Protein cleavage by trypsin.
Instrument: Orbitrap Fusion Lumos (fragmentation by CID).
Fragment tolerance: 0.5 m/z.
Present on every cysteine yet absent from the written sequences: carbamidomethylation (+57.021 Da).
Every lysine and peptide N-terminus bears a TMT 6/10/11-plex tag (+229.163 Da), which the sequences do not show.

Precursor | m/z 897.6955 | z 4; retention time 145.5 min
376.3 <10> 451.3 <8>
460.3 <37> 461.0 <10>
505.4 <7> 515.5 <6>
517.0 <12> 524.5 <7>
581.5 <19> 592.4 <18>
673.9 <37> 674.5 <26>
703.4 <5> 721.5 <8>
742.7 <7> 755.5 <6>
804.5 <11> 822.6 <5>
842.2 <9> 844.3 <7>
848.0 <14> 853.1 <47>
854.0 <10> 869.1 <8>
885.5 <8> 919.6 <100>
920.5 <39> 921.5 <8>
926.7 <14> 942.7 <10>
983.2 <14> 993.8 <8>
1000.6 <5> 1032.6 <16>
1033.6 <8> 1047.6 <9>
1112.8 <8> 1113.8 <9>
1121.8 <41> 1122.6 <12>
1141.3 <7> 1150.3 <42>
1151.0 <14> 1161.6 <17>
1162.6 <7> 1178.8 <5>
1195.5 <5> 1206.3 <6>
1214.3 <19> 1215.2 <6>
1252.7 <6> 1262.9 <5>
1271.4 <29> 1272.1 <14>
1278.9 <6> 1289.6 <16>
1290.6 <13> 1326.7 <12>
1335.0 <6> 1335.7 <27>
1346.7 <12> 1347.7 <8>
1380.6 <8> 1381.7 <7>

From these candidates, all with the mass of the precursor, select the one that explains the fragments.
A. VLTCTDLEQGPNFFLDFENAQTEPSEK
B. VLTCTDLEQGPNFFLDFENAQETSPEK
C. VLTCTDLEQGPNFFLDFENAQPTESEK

Option C. Matched b and y ions stand at 20 for A, 19 for B and 22 for C.

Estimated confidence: 99%
Identified fragments: [(376.3, "y1"), (505.4, "y2"), (592.4, "y3"), (721.5, "y4"), (822.6, "y5"), (1047.6, "y7"), (524.5, "y7 2+"), (869.1, "y13 2+"), (942.7, "y14 2+"), (1121.8, "y17 2+"), (1150.3, "y18 2+"), (1214.3, "y19 2+"), (804.5, "b5"), (1032.6, "b7"), (517.0, "b7 2+"), (1161.6, "b8"), (581.5, "b8 2+"), (1289.6, "b9"), (1346.7, "b10"), (673.9, "b10 2+"), (853.1, "b13 2+"), (926.7, "b14 2+"), (983.2, "b15 2+"), (1178.8, "b18 2+"), (1271.4, "b20 2+"), (1112.8, "y17-H2O 2+"), (515.5, "a3"), (460.3, "y6 2+ or b6 2+"), (919.6, "y6 or b6"), (1033.6, "b7 13C"), (1162.6, "b8 13C"), (1290.6, "b9 13C"), (1347.7, "b10 13C")]